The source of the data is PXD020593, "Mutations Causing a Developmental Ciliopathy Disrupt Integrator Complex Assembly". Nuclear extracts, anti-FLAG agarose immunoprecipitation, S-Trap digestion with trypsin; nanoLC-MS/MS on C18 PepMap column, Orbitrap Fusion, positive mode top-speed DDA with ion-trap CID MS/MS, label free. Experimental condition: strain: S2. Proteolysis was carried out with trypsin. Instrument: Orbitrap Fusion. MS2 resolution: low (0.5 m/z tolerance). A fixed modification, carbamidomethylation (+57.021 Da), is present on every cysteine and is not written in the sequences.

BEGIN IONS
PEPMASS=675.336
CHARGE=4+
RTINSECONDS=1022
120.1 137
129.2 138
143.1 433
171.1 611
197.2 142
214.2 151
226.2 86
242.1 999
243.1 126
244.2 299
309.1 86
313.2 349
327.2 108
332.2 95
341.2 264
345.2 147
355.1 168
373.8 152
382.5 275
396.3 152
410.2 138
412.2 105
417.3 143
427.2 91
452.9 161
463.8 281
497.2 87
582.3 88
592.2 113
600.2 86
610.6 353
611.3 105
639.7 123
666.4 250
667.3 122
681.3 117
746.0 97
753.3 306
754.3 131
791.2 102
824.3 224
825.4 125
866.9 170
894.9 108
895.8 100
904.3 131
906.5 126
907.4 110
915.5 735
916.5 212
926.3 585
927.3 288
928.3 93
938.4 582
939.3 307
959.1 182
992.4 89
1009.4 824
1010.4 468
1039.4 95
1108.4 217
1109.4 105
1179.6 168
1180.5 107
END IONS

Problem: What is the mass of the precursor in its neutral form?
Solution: 2697.315 Da = 4 × (m/z − 1.00728).

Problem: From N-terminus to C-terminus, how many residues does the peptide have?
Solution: 26 residues long.

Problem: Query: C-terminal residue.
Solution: Lysine, i.e. K.

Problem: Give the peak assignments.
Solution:
- y5+, 600.2
- y9+, 926.3
- y9++, 463.8
- y10+, 1039.4
- y14++, 746.0
- y16++, 866.9
- y17++, 915.5
- y17+++, 610.6
- y18++, 959.1
- y19++, 1009.4
- b2+, 242.1
- b3+, 355.1
- b20++, 992.4
- b6-H2O+, 592.2
- a2+, 214.2
- a3+, 327.2
- y5-H2O+ or a6+, 582.3
- b7+ or y13++, 681.3
- y9+ isotope, 927.3

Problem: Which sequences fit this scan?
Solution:
1. QLLPASATSPNQENAHLPGGDQSTHK	98%

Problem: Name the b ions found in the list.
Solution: b2, b3 and b20.

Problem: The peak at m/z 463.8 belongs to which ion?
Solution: The ion y9++ gives the peak at m/z 463.8; it corresponds to the last 9 residues (PGGDQSTHK), charge 2+.

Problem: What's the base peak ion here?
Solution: For m/z 242.1, the assignment is b2+: the first 2 residues (QL), charge 1+.

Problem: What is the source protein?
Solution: Protein suppressor of sable (su(sable), P22293, Drosophila melanogaster), residues 713 to 738.